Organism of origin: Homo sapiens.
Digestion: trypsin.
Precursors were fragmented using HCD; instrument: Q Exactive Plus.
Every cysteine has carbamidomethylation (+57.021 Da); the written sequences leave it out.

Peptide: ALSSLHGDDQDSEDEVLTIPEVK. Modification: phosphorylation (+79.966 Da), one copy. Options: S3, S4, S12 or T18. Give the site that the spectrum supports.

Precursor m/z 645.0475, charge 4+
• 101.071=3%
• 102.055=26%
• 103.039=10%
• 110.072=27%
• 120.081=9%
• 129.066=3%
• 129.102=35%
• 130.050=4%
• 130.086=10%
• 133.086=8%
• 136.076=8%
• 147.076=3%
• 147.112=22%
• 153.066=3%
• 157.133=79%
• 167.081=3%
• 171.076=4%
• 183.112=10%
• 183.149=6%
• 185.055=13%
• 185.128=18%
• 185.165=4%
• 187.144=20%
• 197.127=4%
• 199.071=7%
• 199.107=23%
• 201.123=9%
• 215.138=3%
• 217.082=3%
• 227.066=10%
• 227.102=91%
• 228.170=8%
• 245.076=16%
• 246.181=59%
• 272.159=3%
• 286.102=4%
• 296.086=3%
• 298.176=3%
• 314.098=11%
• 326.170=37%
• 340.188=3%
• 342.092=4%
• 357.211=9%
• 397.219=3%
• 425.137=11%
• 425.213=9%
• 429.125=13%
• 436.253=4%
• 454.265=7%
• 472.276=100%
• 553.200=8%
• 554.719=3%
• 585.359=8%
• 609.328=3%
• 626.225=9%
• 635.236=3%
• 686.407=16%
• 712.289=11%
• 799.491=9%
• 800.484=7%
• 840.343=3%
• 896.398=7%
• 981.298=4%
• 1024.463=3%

S12 is the modified position, so the peptide reads ALSSLHGDDQDS[Phospho]EDEVLTIPEVK. The evidence from y6+ at 686.407 and y7+ at 799.491 fits S12 and not T18. b6+ at 609.328 and b10+ at 1024.463 can be explained by S12 but not by S4. A modification at S12 accounts for b3+ at 272.159, b6+ at 609.328 and b10+ at 1024.463, whereas one at S3 does not.

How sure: secure
Labelled peaks: 147.112 y1+ | 246.181 y2+ | 585.359 y5+ | 686.407 y6+ | 799.491 y7+ | 185.128 b2+ | 272.159 b3+ | 472.276 b5+ | 609.328 b6+ | 1024.463 b10+ | 129.102 y1-H2O+ | 130.086 y1-NH3+ | 228.170 y2-H2O+ | 357.211 y3-H2O+ | 454.265 b5-H2O+ | 157.133 a2+ | 183.112 internal LS-H2O | 187.144 internal LT-CO | 197.127 internal LT-H2O | 199.107 internal PE-CO | 201.123 internal LS | 215.138 internal LT | 217.082 internal ED-CO | 227.066 internal ED-H2O | 227.102 internal PE | 245.076 internal ED | 326.170 internal PEV | 340.188 internal IPE | 425.213 internal SSLH | 101.071 imm Q | 102.055 imm E | 110.072 imm H